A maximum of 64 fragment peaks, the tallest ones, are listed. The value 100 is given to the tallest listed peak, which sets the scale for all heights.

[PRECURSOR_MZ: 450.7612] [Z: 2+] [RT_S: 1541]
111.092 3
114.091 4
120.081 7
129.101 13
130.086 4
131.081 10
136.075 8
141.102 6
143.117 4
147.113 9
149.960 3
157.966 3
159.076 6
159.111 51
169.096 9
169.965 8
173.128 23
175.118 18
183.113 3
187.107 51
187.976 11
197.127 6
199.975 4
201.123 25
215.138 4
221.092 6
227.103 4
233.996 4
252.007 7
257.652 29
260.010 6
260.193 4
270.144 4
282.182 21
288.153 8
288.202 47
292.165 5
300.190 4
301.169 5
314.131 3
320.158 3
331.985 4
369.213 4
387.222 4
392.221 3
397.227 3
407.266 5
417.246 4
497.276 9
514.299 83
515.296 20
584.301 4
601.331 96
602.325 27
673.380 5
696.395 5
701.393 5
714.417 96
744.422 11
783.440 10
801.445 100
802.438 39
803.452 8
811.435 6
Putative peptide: VSLSPELR 0.99
Modifications: none
Chemical formula: C39H69N11O13
Theoretical neutral mass: 899.5076 Da
Protein's organism: Bacillus subtilis
Peptide ends: one end was not made by the enzyme
Order not fixed by the main ion series: none
Matched peaks:
mz,ion
159.111,a2+
169.096,b2-H2O+
173.128,SL-CO internal
175.118,y1+
183.113,SL-H2O internal
187.107,b2+
201.123,SL internal
227.103,PE internal
257.652,y4++
270.144,SLS-H2O internal
282.182,b3-H2O+
288.153,SLS internal
288.202,y2+
292.165,y5-H2O++
300.190,b3+
301.169,y5++
369.213,b4-H2O+
387.222,b4+
392.221,y7-H2O++
417.246,y3+
497.276,y4-NH3+
514.299,y4+
584.301,y5-NH3+
601.331,y5+
696.395,y6-H2O+
714.417,y6+
783.440,y7-H2O+
801.445,y7+

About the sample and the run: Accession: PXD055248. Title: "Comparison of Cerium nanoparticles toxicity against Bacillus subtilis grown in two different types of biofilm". Sampled organism(s): Bacillus subtilis. Cell pellets lysed in urea/CTAB buffer, proteins embedded in photopolymerised polyacrylamide plugs, reduced, alkylated, in-gel trypsin digestion; nanoLC C18 (nanoACQUITY) coupled to Q Exactive Plus, positive mode, top-10 data-dependent HCD. Sample details: strain: NCIB3610. Digestion protease: trypsin.